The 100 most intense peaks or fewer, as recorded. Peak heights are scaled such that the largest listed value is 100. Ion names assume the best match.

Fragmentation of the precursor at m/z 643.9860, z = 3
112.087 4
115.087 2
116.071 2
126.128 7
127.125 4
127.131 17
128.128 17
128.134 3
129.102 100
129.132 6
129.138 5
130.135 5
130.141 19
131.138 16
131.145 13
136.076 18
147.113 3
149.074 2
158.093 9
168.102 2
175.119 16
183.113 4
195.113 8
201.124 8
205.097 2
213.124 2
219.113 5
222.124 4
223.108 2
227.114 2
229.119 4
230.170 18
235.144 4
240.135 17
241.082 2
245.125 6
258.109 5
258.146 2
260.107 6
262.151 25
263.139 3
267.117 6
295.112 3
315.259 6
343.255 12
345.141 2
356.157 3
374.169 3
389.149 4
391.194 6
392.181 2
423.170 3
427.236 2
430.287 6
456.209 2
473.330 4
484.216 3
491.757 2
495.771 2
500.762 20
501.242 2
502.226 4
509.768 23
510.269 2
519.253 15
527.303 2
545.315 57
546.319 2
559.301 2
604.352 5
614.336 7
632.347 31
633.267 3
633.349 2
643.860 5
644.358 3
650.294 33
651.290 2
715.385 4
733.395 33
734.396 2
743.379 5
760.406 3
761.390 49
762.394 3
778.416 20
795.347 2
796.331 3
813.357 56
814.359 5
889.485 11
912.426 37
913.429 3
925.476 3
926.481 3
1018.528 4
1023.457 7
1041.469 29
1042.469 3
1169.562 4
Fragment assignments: y1 +R (175.119), y2 +S (262.151), y3 +E (391.194), y4 +Q (519.253), y5 +M (650.294), y6 +Y (813.357), y7 +V (912.426), y8 +E (1041.469), b2 +LS (201.124), b6 (889.485), b7 +E (1018.528), b7^2 (509.768), b8^2 +V (559.301), y1-NH3 (158.093), y2-NH3 (245.125), y3-NH3 (374.169), y4-H2O (501.242), y4-NH3 (502.226), y5-NH3 (633.267), y6-H2O (795.347), y6-NH3 (796.331), y8-H2O (1023.457), b2-H2O (183.113), b7-H2O^2 (500.762), EV internal (229.119), VY-CO internal (235.144), QE internal (258.109), MQ internal (260.107), VY internal (263.139), YM-CO internal (267.117), YM internal (295.112), QES internal (345.141), MQE internal (389.149), EVY internal (392.181), YMQ internal (423.170), imm. R-NH3 (112.087), imm. Y (136.076), intact tag (230.170), reporter ion (126.128), reporter ion (127.125), reporter ion (127.131), reporter ion (128.128), reporter ion (128.134), reporter ion (129.132), reporter ion (129.138), reporter ion (130.135), reporter ion (130.141), reporter ion (131.138), reporter ion (131.145), b7^2 isotope (510.269), y6 isotope (814.359), y7 isotope (913.429), y8 isotope (1042.469)
Best match: LSDSEK[+229.1629]EVYMQESR (98%)
Calculated monoisotopic mass: 1928.9352 Da | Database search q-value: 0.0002 | Protein match: Mitochondrial transcription factor A, isoform B (TFAM, Q86BR8) | Protein positions: 223-236 | Organism: Drosophila melanogaster

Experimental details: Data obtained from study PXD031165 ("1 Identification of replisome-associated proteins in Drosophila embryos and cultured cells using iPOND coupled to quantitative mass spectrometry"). Taxonomy: Drosophila melanogaster. Recorded for this sample: extract: iPOND streptavidin pull-down of EdU-labelled nascent chromatin; multiplexed conditions: EdU pulse and thymidine chase replicates. Enzymatic digestion was performed using trypsin. Precursors were fragmented using HCD.